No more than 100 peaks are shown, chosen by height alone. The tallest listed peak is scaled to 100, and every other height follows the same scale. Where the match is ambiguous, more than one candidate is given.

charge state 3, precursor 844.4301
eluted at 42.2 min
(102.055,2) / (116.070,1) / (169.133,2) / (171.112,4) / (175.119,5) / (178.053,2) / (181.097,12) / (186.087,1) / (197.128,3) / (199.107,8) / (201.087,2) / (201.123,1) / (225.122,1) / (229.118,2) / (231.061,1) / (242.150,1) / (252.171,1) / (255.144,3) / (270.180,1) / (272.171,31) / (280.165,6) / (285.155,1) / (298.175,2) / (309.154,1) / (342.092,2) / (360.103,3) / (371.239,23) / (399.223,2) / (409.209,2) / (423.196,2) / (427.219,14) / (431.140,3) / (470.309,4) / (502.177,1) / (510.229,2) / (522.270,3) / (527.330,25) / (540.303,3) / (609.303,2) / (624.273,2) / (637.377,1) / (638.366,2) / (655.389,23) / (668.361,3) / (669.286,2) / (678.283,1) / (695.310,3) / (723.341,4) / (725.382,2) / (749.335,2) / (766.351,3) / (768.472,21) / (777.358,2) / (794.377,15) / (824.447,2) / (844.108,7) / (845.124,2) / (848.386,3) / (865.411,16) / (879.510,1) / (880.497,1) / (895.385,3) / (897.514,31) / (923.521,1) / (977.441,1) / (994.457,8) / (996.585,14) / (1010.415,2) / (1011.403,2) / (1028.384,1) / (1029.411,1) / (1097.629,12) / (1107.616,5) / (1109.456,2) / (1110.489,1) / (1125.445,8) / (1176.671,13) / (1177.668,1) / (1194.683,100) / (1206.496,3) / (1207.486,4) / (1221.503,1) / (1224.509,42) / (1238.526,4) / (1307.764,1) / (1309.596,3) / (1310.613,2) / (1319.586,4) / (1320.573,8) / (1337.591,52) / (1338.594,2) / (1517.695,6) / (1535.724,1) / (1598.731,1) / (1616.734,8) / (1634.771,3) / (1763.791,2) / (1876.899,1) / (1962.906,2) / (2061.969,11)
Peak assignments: 175.119: y1 +R; 272.171: y2 +P; 371.239: y3 +V; 470.309: y4 +V; 527.330: y5 +G; 655.389: y6 +Q; 768.472: y7 +L; 897.514: y8 +E; 996.585: y9 +V; 1097.629: y10 +T; 1194.683: y11 +P; 1307.764: y12 +L; 197.128: b2 +VP; 522.270: b5 +PNN; 609.303: b6 +S; 723.341: b7 +N; 794.377: b8 +A; 865.411: b9 +A; 994.457: b10 +E; 1224.509: b12 +DD; 1337.591: b13 +L; 1634.771: b16 +PTV; 1763.791: b17 +E; 1876.899: b18 +L; 2061.969: b20 +QG; 255.144: y2-NH3; 638.366: y6-NH3; 879.510: y8-H2O; 1176.671: y11-H2O; 777.358: b8-NH3; 848.386: b9-NH3; 1206.496: b12-H2O; 1207.486: b12-NH3; 1319.586: b13-H2O; 1320.573: b13-NH3; 1517.695: b15-H2O; 169.133: a2; 1309.596: a13; 171.112: int PT-CO; 181.097: int PT-H2O; 186.087: int NA; 199.107: int PT; 201.087: int AE; 201.123: int TV; 229.118: int DL; 231.061: int DD; 242.150: int LQ; 280.165: int PTV-H2O; 285.155: int QGV; 298.175: int PTV; 309.154: int PPN; 342.092: int EDD-H2O; 360.103: int EDD; 423.196: int PPNN; 427.219: int DLPT; 431.140: int AEDD; 510.229: int PPNNS; 540.303: int PTVEL; 624.273: int PPNNSN; 668.361: int PTVELQ; 102.055: imm. E; 1177.668: y11-H2O M+1; 1338.594: b13 M+1
First choice: VPPNNSNAAEDDLPTVELQGVVPR [secure]
Modifications: none
Mass error: +0.8 ppm
Share of listed intensity explained: 88%
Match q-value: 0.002

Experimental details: This one is from Homo sapiens. The workflow contained no protease digestion step. The mass spectrometer used for acquisition was Q Exactive.